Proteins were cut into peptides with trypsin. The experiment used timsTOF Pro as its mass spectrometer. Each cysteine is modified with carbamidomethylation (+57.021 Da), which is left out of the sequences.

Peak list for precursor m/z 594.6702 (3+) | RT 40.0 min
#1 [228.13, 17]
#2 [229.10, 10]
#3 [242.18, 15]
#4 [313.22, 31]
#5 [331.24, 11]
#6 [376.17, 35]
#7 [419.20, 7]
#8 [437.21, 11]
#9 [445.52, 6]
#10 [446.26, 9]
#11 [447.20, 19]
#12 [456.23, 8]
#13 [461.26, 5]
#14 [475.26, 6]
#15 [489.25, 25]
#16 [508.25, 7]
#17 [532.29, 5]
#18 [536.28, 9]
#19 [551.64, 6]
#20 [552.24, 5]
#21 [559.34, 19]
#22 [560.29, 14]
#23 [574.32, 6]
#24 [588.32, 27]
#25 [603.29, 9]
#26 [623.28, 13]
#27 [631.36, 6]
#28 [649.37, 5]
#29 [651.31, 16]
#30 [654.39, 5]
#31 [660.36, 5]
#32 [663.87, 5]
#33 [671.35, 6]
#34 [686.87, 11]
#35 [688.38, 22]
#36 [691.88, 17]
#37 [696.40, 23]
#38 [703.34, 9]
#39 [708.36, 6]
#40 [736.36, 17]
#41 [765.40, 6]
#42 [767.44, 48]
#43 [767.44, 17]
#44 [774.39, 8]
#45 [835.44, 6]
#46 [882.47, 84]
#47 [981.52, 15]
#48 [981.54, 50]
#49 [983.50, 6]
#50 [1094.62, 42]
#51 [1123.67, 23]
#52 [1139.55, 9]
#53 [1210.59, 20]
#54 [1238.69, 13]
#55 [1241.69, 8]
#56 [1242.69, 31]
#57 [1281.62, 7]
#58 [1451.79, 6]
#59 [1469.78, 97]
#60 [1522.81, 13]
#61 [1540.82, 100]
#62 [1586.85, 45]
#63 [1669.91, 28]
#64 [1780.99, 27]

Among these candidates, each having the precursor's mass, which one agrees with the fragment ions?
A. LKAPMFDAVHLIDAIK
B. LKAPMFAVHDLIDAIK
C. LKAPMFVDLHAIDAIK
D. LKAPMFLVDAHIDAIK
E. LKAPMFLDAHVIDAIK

LKAPMFLVDAHIDAIK, listed as D. Matching b and y ions: 13 for A, 13 for B, 14 for C, 17 for D and 14 for E.

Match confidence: 0.99
Peak assignments: y14 = 1540.82; y13 = 1469.78; y8 = 882.47; y9 = 981.54; y10 = 1094.62; internal PMF = 376.17; b3 = 313.22; internal PMFLV = 588.32; internal PMFL = 489.25; y6 = 696.40; b6 = 688.38; internal APMF = 447.20; y5 = 559.34; y7 = 767.44; b2 = 242.18; b14 = 1522.81; y12 2+ = 686.87; y3 = 331.24; internal DAHI = 437.21; internal PM = 229.10; internal PMFLVD = 703.34; y4 = 446.26; y11 = 1241.69; internal FLVD = 475.26; b6-NH3 = 671.35; b13 = 1451.79; b12-NH3 2+ = 660.36